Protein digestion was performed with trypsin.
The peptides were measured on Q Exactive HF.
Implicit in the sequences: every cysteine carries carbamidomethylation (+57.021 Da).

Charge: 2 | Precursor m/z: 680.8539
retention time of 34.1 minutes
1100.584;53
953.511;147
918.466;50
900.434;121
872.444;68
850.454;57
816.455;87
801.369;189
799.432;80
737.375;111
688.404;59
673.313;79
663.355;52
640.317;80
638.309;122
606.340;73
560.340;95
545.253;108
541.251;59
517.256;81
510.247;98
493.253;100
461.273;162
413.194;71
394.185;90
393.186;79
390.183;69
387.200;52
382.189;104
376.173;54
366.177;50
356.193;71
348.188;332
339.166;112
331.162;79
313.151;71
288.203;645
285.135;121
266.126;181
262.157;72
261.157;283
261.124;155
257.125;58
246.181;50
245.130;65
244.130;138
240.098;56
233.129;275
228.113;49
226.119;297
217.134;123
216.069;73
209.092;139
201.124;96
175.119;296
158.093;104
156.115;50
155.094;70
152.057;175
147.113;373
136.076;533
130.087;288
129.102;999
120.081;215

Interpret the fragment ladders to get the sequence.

Precursor at m/z 680.8539 and 2+, hence neutral mass 1359.693 Da.

From a start of water plus a proton (19.018), the y ions read from the C-terminal end:
y1 147.113: +128.095 = K
y2 261.157: +114.044 = N
y3 348.188: +87.031 = S
y4 461.273: +113.085 = L/I
y5 560.340: +99.067 = V
y6 688.404: +128.064 = Q
y7 816.455: +128.051 = Q
y8 953.511: +137.056 = H
y9 1100.584: +147.073 = F
What is left from the last y ion to MH+: 260.12 = maybe L/I + M(+15.99), or P + Y; order not shown

b ladder from the N-terminus, baseline proton = 1.007:
b2 261.124: +260.117 = maybe L/I + M(+15.99), or P + Y; order not shown
b4 545.253: +284.129 = maybe F + H; order not shown
b5 673.313: +128.060 = Q
b6 801.369: +128.056 = Q
b7 900.434: +99.065 = V

These steps get as far as [260.117]FHQQVLSNK, leaving the gaps open. Mass does not tell L from I, so L stands for either.

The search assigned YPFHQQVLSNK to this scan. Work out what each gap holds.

The gap of 260.117 is YP, calculated 260.116.
Its calculated mass is 1359.694 Da, and the precursor gives 1359.693.

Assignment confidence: 99%
Peak identities:
  147.113 y1
  261.157 y2
  348.188 y3
  461.273 y4
  560.340 y5
  688.404 y6
  816.455 y7
  953.511 y8
  1100.584 y9
  261.124 b2
  545.253 b4
  673.313 b5
  801.369 b6
  900.434 b7
  129.102 y1-H2O
  130.087 y1-NH3
  244.130 y2-NH3
  331.162 y3-NH3
  799.432 y7-NH3
  390.183 b3-H2O
  233.129 a2
  517.256 a4
  872.444 a7
  201.124 int(LS)
  217.134 int(PF-CO)
  245.130 int(PF)
  257.125 int(QQ)
  266.126 int(HQ)
  285.135 int(FH)
  356.193 int(QQV)
  382.189 int(PFH)
  394.185 int(HQQ)
  413.194 int(FHQ)
  493.253 int(HQQV)
  510.247 int(PFHQ)
  541.251 int(FHQQ)
  638.309 int(PFHQQ)
  737.375 int(PFHQQV)
  120.081 Imm-F
  136.076 Imm-Y